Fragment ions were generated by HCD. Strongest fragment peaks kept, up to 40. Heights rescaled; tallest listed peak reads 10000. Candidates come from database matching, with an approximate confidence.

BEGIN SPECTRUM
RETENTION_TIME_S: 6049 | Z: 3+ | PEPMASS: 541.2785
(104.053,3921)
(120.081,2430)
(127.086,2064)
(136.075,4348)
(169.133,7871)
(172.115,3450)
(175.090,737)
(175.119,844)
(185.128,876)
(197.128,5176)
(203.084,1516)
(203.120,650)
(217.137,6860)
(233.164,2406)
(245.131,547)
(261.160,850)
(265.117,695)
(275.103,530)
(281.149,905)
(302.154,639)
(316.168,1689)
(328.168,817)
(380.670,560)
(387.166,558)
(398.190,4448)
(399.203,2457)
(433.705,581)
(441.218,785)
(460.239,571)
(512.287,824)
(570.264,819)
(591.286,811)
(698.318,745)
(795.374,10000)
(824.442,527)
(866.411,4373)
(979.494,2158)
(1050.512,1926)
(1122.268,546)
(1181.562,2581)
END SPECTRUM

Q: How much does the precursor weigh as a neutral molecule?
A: From (m/z − 1.00728) × 3 we get 1620.814 Da.

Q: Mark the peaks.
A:
| m/z | ion |
|---|---|
| 175.119 | y1 |
| 441.218 | y3 |
| 570.264 | y4 |
| 698.318 | y5 |
| 795.374 | y6 |
| 398.190 | y6^2+ |
| 866.411 | y7 |
| 433.705 | y7^2+ |
| 979.494 | y8 |
| 1050.512 | y9 |
| 1181.562 | y10 |
| 591.286 | y10^2+ |
| 245.131 | b2 |
| 217.137 | a2 |
| 169.133 | PV-CO internal |
| 175.090 | MA-CO internal |
| 185.128 | AL internal |
| 197.128 | PV internal |
| 203.084 | MA internal |
| 302.154 | VMA internal |
| 316.168 | MAL internal |
| 328.168 | PVM internal |
| 399.203 | PVMA internal |
| 512.287 | PVMAL internal |
| 104.053 | imm(M) |

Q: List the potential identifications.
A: MLPVMALAPQEHER, very high

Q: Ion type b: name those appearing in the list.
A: b2.

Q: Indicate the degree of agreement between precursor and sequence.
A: The calculated value is m/z 541.2778, and the resulting error is +1.3 ppm.

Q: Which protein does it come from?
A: 28S rRNA (cytosine(4447)-C(5))-methyltransferase (NOP2, P46087), residues 374 to 387.